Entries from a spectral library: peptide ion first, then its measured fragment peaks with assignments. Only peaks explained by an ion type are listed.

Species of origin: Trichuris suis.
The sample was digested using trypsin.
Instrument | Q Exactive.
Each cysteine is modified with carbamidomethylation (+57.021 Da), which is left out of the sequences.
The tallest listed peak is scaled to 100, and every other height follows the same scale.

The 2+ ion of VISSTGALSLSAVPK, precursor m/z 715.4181
129.103 51 y1-H2O
130.087 16 y1-NH3
147.113 26 y1
185.165 100 a2
213.160 42 b2
226.155 12 y2-H2O
240.135 6 int. SAV-H2O
244.166 70 y2
258.145 7 int. SAV
282.182 4 b3-H2O
300.192 7 b3
343.234 5 y3
501.304 7 y5
701.425 12 y7
814.511 7 y8
942.566 9 y10
1217.672 13 y13
Assignment confidence: 99%

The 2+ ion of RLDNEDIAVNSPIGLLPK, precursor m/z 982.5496
147.113 22 y1
183.149 13 int. PI-CO
211.144 8 int. PI
226.155 24 y2-H2O
244.166 100 y2
268.165 17 int. PIG
355.196 4 int. SPIG
357.250 15 y3
381.252 7 int. PIGL
385.221 15 b3
513.764 6 b9²⁺
527.354 8 y5
605.298 14 b11-H2O²⁺
614.302 27 b11²⁺
628.307 6 b5
654.315 4 b12-NH3²⁺
662.830 4 b12²⁺
737.493 6 y7
739.371 8 b14-NH3²⁺
743.332 29 b6
747.888 6 b14²⁺
856.419 15 b7
927.453 25 b8
974.027 6 parent-NH3²⁺
998.528 6 a9
1026.524 28 b9
1140.562 20 b10
1209.585 12 b11-H2O
1221.763 5 y12
1227.598 38 b11
1437.733 8 b13
1494.758 20 b14
1579.847 16 a15
1607.841 22 b15
1692.930 35 a16
1720.924 45 b16
Assignment confidence: 90%

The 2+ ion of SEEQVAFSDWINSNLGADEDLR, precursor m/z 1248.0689
175.119 34 y1
189.087 10 a2
199.072 11 b2-H2O
217.082 35 b2
240.098 19 int. EQ-H2O
244.094 12 int. GAD
258.109 34 int. EQ
288.203 100 y2
328.116 11 b3-H2O
346.125 28 b3
456.174 13 b4-H2O
474.184 35 b4
532.276 36 y4
545.253 12 a5
555.242 15 b5-H2O
556.231 11 b5-NH3
573.252 27 b5
626.280 11 b6-H2O
644.293 21 b6
647.305 19 y5
718.333 14 y6
775.357 63 y7
791.355 12 b7
888.448 24 y8
1002.484 24 y9
1089.520 40 y10
1186.534 16 y11-NH3
1203.562 86 y11
1316.651 47 y12
1502.727 65 y13
1617.758 34 y14
1704.780 83 y15
1851.861 63 y16
1922.905 66 y17
2021.930 12 y18
Assignment confidence: 99%